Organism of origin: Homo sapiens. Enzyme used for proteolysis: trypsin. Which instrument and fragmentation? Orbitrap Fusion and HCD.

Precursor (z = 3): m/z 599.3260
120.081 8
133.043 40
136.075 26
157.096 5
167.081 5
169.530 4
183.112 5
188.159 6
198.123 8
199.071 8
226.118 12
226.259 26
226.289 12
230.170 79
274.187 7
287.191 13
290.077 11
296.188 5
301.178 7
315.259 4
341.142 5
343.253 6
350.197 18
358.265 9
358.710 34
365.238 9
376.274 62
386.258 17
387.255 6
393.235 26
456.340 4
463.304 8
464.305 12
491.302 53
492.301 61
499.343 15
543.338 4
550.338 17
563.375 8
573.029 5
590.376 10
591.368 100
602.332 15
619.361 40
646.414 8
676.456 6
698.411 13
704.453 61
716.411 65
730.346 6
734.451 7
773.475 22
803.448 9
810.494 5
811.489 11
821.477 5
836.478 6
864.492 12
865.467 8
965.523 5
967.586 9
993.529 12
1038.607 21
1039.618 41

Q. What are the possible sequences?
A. (tmt)-YVVLC(cam)ESPQDK(tmt)
Confidence in the match: 99%

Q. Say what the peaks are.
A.
imm C(cam) 133.043
imm Y 136.075
int. PQ-CO 198.123
int. PQ 226.118
intact tag 230.170
y3-H2O++ 301.178
int. PQD 341.142
y4-NH3++ 350.197
y1-H2O 358.265
y4++ 358.710
a1 365.238
y1 376.274
b1 393.235
a2 464.305
y2 491.302
b2 492.301
a3 563.375
b3 591.368
y3-NH3 602.332
y3 619.361
a4 676.456
y4-H2O 698.411
b4 704.453
y4 716.411
y5 803.448
b5 864.492
b6 993.529

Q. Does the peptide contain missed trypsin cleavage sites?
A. It has none.

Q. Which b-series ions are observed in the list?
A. b1, b2, b3, b4, b5 and b6.

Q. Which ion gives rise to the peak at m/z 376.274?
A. That's y1 at m/z 376.274, in other words the last residue (K), charge 1+.